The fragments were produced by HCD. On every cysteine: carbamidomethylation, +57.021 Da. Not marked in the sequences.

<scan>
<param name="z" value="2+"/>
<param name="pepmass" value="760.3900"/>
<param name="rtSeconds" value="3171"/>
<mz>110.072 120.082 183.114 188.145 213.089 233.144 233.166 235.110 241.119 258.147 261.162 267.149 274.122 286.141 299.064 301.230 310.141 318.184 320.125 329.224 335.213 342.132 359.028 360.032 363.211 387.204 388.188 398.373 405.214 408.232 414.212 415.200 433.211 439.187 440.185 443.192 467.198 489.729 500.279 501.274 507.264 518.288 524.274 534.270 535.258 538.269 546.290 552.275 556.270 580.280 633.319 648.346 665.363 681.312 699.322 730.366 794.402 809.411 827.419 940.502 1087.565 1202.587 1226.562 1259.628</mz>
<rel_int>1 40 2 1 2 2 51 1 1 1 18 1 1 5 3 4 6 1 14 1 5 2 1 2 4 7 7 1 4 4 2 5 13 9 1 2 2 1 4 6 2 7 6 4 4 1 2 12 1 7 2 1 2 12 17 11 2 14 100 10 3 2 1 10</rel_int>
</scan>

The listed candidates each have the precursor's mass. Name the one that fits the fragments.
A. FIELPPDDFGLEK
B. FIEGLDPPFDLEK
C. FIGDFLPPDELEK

C, i.e. FIGDFLPPDELEK. Totals of matched b and y ions: 2 for A, 2 for B and 13 for C.

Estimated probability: 99%
Peak annotations:
mz,ion
120.082,immonium F
213.089,int PD
233.166,a2+
258.147,y2-H2O+
261.162,b2+
286.141,int IGD
310.141,int PPD
318.184,b3+
320.125,int GDF
342.132,int PDE
405.214,y7-H2O++
414.212,y7++
415.200,b4-H2O+
433.211,b4+
439.187,int PPDE
500.279,y4-H2O+
518.288,y4+
580.280,b5+
633.319,y5+
681.312,int PPDELE
730.366,y6+
809.411,y7-H2O+
827.419,y7+
940.502,y8+
1087.565,y9+
1202.587,y10+
1259.628,y11+